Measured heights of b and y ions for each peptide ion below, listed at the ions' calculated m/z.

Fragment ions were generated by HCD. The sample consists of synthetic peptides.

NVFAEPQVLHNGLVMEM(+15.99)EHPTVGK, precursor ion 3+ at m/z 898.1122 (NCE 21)
147.1128/0.02 (y1)
204.1343/0.07 (y2)
214.1186/0.54 (b2)
303.2027/0.02 (y3)
361.1870/0.33 (b3)
432.2242/0.21 (b4)
501.3031/0.13 (y5)
561.2667/0.35 (b5)
587.7652/0.03 (y10 2+)
637.2994/0.03 (y11 2+)
638.3621/0.03 (y6)
653.8306/0.02 (b12 2+)
710.3726/0.03 (b13 2+)
759.9068/0.05 (b14 2+)
847.9031/0.06 (y15 2+)
889.9484/0.13 (b16 2+)
904.4451/0.06 (y16 2+)
1018.0086/0.02 (y18 2+)
1027.9873/0.02 (b18 2+)
1043.4827/0.04 (y9)
1066.5350/1.00 (y19 2+)
1096.5168/0.08 (b19 2+)
1131.0563/0.26 (y20 2+)
1135.5895/0.03 (b10)
1166.5748/0.45 (y21 2+)
1174.5231/0.04 (y10)
1195.5670/0.03 (b21 2+)
1240.1090/0.84 (y22 2+)
1245.1012/0.07 (b22 2+)
1273.5916/0.05 (y11)
1273.6119/0.05 (b23 2+)

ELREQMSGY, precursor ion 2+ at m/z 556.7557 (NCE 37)
182.0812/1.00 (y1)
239.1026/0.48 (y2)
243.1339/0.01 (b2)
326.1347/0.06 (y3)
328.6718/0.01 (b5 2+)
399.2350/0.10 (b3)
528.2776/0.13 (b4)
656.3362/0.42 (b5)
787.3767/0.20 (b6)
870.3774/0.06 (y7)
874.4088/0.17 (b7)
931.4302/0.21 (b8)

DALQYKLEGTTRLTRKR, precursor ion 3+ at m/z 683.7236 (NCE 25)
175.1190/0.19 (y1)
187.0713/0.26 (b2)
300.1554/0.27 (b3)
428.2140/0.19 (b4)
544.8360/0.39 (y9 2+)
591.2773/0.09 (b5)
609.3573/0.17 (y10 2+)
665.8993/0.54 (y11 2+)
729.9468/0.66 (y12 2+)
811.4785/1.00 (y13 2+)
832.4564/0.05 (b7)
875.5078/0.57 (y14 2+)
932.0498/0.10 (y15 2+)
938.0260/0.15 (b16 2+)
961.4989/0.06 (b8)